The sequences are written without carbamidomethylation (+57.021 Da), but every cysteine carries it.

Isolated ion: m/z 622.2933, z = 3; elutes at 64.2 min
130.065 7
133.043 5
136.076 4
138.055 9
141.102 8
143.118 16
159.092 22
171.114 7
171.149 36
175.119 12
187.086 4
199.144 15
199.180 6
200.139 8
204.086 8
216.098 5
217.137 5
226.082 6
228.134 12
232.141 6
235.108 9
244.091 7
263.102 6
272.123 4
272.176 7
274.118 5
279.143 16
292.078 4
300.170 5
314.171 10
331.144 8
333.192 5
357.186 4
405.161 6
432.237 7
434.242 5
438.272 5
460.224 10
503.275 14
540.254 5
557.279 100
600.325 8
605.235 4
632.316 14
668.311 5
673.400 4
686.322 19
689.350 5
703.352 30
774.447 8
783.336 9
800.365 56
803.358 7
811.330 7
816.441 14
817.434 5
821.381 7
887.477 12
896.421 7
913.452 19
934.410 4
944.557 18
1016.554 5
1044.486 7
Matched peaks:
mz,ion
175.119,y1 +R
232.141,y2 +G
460.224,y4 +NN
557.279,y5 +P
279.143,y5^2+
686.322,y6 +E
800.365,y7 +N
913.452,y8 +I
1044.486,y9 +M
199.144,b2 +VV
314.171,b3 +D
821.381,b7
540.254,y5-NH3
668.311,y6-H2O
783.336,y7-NH3
896.421,y8-NH3
934.410,b8-H2O
171.149,a2
200.139,int(IN-CO)
216.098,int(NE-CO)
226.082,int(NE-H2O)
228.134,int(IN)
235.108,int(FS)
244.091,int(NE)
263.102,int(DF)
274.118,int(SW)
405.161,int(SWM)
159.092,immonium W
Putative peptide: VVDFSSWMINEPNNGR
Conf.: 0.99
Elemental formula: C81H121N23O26S; Error: +0.4 ppm; Share of listed intensity explained: 60%; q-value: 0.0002; Protein: C-type lectin domain-containing protein (PSYICH_LOCUS13351, A0A9P0D7W0); Measured neutral mass: 1863.858 Da; Order not fixed by the main ion series: F4-W7

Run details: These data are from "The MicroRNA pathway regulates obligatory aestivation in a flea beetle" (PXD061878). The sample was obtained from Psylliodes chrysocephalus. Experimental condition: material: whole body, adult females (pool of 4). Protease for the digest: trypsin. Acquisition details: instrument Q Exactive, fragmentation HCD.